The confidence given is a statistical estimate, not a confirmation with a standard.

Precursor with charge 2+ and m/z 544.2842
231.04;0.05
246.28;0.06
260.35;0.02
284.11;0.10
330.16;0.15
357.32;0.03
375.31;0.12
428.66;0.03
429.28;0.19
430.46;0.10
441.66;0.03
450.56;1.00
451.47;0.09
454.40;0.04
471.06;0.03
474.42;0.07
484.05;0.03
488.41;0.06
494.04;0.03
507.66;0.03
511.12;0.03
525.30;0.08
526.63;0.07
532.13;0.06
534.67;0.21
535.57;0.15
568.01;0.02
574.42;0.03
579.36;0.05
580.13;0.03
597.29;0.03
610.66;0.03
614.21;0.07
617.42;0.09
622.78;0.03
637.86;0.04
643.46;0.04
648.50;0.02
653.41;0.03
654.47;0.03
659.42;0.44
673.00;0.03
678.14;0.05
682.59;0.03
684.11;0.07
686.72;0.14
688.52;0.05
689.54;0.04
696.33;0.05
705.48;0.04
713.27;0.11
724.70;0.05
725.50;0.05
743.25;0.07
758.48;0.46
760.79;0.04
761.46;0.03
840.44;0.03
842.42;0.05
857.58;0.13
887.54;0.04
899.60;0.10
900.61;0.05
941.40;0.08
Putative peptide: DDVVNAVEVK 0.99
Modifications: none
Explained intensity: 37%
Observed mass: 1086.554 Da
Order taken from the database: N5-A6
Annotation:
ion	m/z
b2	231.04
y2	246.28
b3	330.16
y3	375.31
b4	429.28
y4	474.42
b5-H2O	525.30
b6-NH3	597.29
y6	659.42
b7-NH3	696.33
b7	713.27
y7	758.48
b8	842.42
y8	857.58
b9	941.40

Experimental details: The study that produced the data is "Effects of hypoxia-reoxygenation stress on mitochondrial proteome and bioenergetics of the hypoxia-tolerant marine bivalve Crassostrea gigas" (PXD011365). Biological source: Magallana gigas. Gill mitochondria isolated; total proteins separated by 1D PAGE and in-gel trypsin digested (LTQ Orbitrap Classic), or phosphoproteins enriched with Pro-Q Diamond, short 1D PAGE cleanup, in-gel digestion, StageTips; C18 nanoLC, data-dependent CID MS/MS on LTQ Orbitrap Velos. Experimental condition: material: gill mitochondria. Enzyme: trypsin. Which fragmentation method? CID. Low-resolution MS/MS; allow 0.5 m/z on fragment masses.